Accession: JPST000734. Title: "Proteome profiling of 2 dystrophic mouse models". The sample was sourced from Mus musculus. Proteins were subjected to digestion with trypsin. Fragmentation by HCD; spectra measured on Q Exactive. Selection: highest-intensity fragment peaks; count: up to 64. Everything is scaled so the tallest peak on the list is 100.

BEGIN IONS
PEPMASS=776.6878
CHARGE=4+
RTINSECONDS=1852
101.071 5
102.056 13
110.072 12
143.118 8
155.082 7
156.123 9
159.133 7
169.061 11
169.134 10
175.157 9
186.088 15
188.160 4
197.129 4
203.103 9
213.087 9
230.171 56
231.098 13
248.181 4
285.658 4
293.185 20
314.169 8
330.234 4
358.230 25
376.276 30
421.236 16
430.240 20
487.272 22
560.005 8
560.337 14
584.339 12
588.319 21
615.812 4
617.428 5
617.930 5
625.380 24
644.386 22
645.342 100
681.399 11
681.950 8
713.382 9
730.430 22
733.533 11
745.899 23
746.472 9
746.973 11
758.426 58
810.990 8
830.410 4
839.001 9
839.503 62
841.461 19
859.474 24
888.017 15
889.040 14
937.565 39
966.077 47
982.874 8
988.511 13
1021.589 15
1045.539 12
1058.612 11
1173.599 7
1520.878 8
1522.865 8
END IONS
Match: [+229.1629]-QETGITEGQGPVGEEEE[+14.0157]K[+229.1629]K[+229.1629]K[+229.1629] (moderate, 80%); or [+229.1629]-QETGITEGQGPVGEEE[+14.0157]EK[+229.1629]K[+229.1629]K[+229.1629] (very low, 5%)
Localization is not certain.
Precursor neutral mass: 3102.722 Da
Identified fragments under the best match: 101.071 -> imm. Q, 102.056 -> imm. E, 155.082 -> int(GP), 169.134 -> int(PV-CO), 186.088 -> int(GQ), 197.129 -> int(PV), 203.103 -> int(ET-CO), 213.087 -> int(ET-H2O), 230.171 -> intact tag, 231.098 -> int(ET), 330.234 -> a1, 358.230 -> b1, 376.276 -> y1, 487.272 -> b2, 560.005 -> y8(3+), 560.337 -> y8(3+) iso1, 588.319 -> b3, 617.428 -> y4(2+), 617.930 -> y4(2+) iso1, 625.380 -> y10(3+), 644.386 -> y11(3+), 645.342 -> b4, 681.950 -> y5(2+), 730.430 -> a5, 733.533 -> y2, 746.472 -> y6(2+), 746.973 -> y6(2+) iso1, 758.426 -> b5, 810.990 -> y7(2+), 839.503 -> y8(2+), 841.461 -> b6-H2O, 859.474 -> b6, 889.040 -> y9(2+), 937.565 -> y10(2+), 966.077 -> y11(2+), 988.511 -> b7, 1021.589 -> y12-NH3(2+), 1045.539 -> b8, 1058.612 -> y13(2+), 1173.599 -> b9